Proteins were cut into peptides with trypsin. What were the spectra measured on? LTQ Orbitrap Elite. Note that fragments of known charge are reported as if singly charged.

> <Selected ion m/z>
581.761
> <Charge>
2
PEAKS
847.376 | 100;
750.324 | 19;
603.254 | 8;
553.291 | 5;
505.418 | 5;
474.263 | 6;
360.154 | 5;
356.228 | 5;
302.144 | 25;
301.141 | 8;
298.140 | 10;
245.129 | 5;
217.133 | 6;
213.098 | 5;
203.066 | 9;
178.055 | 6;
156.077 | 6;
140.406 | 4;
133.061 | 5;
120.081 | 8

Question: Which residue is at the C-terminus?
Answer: Histidine, written H.

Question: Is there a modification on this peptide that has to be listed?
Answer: No, nothing to report.

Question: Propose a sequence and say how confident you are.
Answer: DSLPFDFQGH
Confidence in the match: secure, 99%

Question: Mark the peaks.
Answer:
- 120.081: immonium F
- 156.077: y1+
- 203.066: b2+
- 213.098: y2+
- 217.133: internal PF-CO
- 245.129: internal PF
- 298.140: b3-H2O+
- 360.154: internal PFD
- 603.254: y5+
- 750.324: y6+
- 847.376: y7+

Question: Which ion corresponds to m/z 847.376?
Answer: The peak at m/z 847.376 is the ion y7+, which here means the last 7 residues (PFDFQGH), charge 1+.

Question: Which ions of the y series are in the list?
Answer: y1, y2, y5, y6 and y7.

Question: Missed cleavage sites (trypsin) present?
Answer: None.

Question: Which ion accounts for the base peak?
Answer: m/z 847.376 = y7+; the last 7 residues (PFDFQGH), charge 1+.